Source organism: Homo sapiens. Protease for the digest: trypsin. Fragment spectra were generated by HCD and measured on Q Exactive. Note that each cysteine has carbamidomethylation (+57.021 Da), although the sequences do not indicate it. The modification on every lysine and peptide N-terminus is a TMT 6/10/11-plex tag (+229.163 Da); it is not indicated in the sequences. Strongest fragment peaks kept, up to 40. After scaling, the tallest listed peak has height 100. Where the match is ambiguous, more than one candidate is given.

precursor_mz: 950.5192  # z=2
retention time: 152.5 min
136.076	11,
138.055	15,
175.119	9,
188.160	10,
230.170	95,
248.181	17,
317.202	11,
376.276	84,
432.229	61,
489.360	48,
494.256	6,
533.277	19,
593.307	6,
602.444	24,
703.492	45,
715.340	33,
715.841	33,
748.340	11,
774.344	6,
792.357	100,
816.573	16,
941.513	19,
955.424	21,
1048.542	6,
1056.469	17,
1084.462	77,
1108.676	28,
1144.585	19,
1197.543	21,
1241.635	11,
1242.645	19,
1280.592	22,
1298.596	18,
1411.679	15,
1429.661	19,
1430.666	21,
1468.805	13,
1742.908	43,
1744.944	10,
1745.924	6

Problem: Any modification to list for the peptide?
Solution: No, none.

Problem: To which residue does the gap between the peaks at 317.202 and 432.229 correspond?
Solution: It works out to 115.027, which fits aspartate (D) (residue mass 115.027).

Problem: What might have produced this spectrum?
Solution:
- SDTSGDYEITLLK (confidence 99%)

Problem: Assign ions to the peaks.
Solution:
ion	m/z
Y immonium	136.076
cleaved tag	230.170
b1	317.202
y1	376.276
b2	432.229
y2	489.360
b3	533.277
y3	602.444
y4	703.492
b6-H2O	774.344
b6	792.357
y5	816.573
prec-H2O++	941.513
b7	955.424
a8	1056.469
b8	1084.462
y7	1108.676
b9	1197.543
b10-H2O	1280.592
b10	1298.596
b11	1411.679
y11	1468.805

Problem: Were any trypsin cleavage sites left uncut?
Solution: No missed sites.